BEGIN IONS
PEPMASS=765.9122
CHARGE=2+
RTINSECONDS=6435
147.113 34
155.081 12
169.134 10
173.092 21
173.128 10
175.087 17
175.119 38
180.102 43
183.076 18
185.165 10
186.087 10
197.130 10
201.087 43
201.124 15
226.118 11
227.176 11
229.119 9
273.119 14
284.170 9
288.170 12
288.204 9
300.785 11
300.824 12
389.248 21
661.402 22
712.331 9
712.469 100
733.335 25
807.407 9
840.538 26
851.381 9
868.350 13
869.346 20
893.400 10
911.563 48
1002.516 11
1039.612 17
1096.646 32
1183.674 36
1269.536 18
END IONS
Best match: EAFSGQAQPLLTLR (confidence 90%)
Precursor error: -6.8 ppm; Backbone bonds with an ion: 10 of 13; Measured neutral mass: 1529.810 Da; Stretches of unproven order: E1-A2, P9-L11
Peaks accounted for: 173.092 a2; 175.119 y1; 183.076 b2-H2O; 186.087 internal GQ; 201.087 b2; 226.118 internal QP; 227.176 internal LL; 273.119 internal SGQ; 288.204 y2; 389.248 y3; 712.469 y6; 840.538 y7; 911.563 y8; 1039.612 y9; 1096.646 y10; 1183.674 y11

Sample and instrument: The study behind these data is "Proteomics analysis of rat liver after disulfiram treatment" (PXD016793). The sample originates from Rattus norvegicus. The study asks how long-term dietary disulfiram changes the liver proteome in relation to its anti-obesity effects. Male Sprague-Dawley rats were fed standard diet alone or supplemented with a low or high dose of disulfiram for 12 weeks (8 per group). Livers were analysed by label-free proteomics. Liver homogenized in sodium deoxycholate buffer, reduced/alkylated (TCEP, chloroacetamide), trypsin digested, SDB-RPS StageTip cleanup; nanoLC C18 120 min gradient, Q Exactive HF-X DDA top20 HCD positive mode; MaxQuant LFQ. Conditions of this sample: strain: Sprague-Dawley; material: liver; treatment: disulfiram; dose: 100 mg/kg body weight; medium: standard diet; time: 12 weeks. The peptides come from proteins digested with trypsin. Dissociation method: HCD.